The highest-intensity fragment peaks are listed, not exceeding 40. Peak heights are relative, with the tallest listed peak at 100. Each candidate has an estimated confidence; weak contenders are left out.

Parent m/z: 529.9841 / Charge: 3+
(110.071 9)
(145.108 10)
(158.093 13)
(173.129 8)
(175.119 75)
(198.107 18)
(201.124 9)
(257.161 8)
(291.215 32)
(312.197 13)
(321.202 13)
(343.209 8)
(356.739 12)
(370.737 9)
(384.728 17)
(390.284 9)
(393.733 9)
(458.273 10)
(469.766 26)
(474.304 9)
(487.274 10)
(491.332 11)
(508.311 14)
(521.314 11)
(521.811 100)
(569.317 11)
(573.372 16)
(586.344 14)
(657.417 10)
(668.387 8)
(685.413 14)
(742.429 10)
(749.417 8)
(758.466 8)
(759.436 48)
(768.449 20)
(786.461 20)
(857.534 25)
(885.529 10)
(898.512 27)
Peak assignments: 291.215 -> y1 +K(itraq4), 390.284 -> y2 +V, 491.332 -> y3 +T, 749.417 -> y5 +EE, 321.202 -> b3(2+) +(itraq4)-K(itraq4)HS, 370.737 -> b4(2+) +V, 474.304 -> y3-17, 312.197 -> b3-18(2+), 110.071 -> imm. H, 145.108 -> whole tag
Peptide call: (itraq4)-K(itraq4)HSVVEETVK(itraq4)
Estimated confidence: 99%
Modified residues: an iTRAQ 4-plex tag on the N-terminus, an iTRAQ 4-plex tag on K1 and an iTRAQ 4-plex tag on K10; Monoisotopic mass: 1586.9357 Da; Precursor error: -3.3 ppm; Backbone bonds with an ion: 6 of 9; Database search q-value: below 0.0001; Measured neutral mass: 1586.930 Da; Order not fixed by the main ion series: K1-S3

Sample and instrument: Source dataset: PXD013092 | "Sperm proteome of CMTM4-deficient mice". Derived from Mus musculus. Sample details: material: sperm; itraq mix: Cmtm4 knockout and wild type. Cleavage enzyme: trypsin. Note that the instrument was Q Exactive.